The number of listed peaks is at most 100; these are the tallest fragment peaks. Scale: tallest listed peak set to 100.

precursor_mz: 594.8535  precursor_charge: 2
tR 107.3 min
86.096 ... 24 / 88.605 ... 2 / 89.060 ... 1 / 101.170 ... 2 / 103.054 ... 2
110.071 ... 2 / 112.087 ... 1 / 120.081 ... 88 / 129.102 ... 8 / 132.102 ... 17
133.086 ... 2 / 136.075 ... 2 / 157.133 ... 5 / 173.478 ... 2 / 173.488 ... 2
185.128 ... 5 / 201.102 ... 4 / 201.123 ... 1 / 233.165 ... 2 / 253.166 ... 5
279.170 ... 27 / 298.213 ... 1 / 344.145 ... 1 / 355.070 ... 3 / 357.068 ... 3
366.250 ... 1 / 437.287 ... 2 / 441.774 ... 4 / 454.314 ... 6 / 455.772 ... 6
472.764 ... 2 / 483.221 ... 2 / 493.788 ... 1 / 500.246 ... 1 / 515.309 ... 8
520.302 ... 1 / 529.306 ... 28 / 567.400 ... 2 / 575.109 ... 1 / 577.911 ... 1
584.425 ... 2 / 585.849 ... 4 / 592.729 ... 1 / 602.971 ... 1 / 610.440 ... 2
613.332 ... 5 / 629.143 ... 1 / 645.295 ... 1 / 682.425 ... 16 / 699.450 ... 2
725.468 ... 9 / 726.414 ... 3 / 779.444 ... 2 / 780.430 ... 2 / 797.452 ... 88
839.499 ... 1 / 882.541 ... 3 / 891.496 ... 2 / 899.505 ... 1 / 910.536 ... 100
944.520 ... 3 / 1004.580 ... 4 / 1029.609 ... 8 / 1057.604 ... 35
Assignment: ALIRLDDLFL, probability 0.99
Formula: C56H93N13O15; Calculated monoisotopic mass: 1187.6914 Da; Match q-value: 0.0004; Taxon: Homo sapiens; Precursor neutral mass: 1187.692 Da
Peaks accounted for: y1 = 132.102; y2 = 279.170; y7 = 891.496; y8 = 1004.580; b2 = 185.128; b3 = 298.213; b4 = 454.314; b5 = 567.400; b6 = 682.425; b7 = 797.452; b8 = 910.536; b8²⁺ = 455.772; b9 = 1057.604; b9²⁺ = 529.306; y8-H2O²⁺ = 493.788; b4-NH3 = 437.287; b7-H2O = 779.444; b7-NH3 = 780.430; b9-H2O²⁺ = 520.302; a2 = 157.133; a8 = 882.541; a9 = 1029.609; parent-H2O²⁺ = 585.849; internal LDD = 344.145; internal RLDD = 500.246; imm(L/I) = 86.096; imm(R-NH3) = 112.087; imm(F) = 120.081

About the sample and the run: Sample origin: Homo sapiens. Sample conditions: run type: fraction series; strain: SK-N-MC expressing HLA-A*02:01; material: cells; health: Ewing sarcoma; treatment: interferon gamma; dose: 100 IU/mL; time: 24 h; extract: HLA class I peptides (bb7.2 immunoprecipitation); fraction: 10. No enzymatic digestion preceded the measurement of these peptides. MS2 spectra: HCD, acquired on Orbitrap Fusion.